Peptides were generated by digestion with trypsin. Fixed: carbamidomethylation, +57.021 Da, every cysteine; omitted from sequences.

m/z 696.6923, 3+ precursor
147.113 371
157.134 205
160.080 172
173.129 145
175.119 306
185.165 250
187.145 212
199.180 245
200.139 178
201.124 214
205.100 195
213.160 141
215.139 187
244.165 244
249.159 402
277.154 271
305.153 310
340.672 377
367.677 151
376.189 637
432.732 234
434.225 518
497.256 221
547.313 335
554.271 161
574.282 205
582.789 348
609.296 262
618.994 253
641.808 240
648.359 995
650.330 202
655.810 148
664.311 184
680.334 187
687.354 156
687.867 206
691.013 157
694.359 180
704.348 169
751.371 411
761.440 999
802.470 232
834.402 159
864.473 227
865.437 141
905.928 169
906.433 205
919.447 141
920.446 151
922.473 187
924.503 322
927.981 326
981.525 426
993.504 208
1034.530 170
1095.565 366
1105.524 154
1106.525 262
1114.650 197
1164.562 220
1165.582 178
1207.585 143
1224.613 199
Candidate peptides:
#1 KDEVHAALENGYLTISAEK | 99%
Modifications: none
Monoisotopic mass: 2087.0535 Da
Mass error: +0.8 ppm
Matched intensity: 63%
Peaks accounted for:
147.113 y1
173.129 int. IS-CO
187.145 int. LT-CO
201.124 int. IS
215.139 int. LT
249.159 int. YL-CO
277.154 int. YL
305.153 b5(2+)
340.672 b6(2+)
367.677 b7-NH3(2+)
376.189 b7(2+)
432.732 b8(2+)
434.225 y4
497.256 b9(2+)
547.313 y5
554.271 b10(2+)
574.282 b11-NH3(2+)
582.789 b11(2+)
609.296 b5
648.359 y6
655.810 b12-NH3(2+)
664.311 b12(2+)
680.334 b6
691.013 p-NH3(3+)
751.371 b7
761.440 y7
924.503 y8
981.525 y9
993.504 b9
1095.565 y10
1164.562 b11
1207.585 y11-NH3
1224.613 y11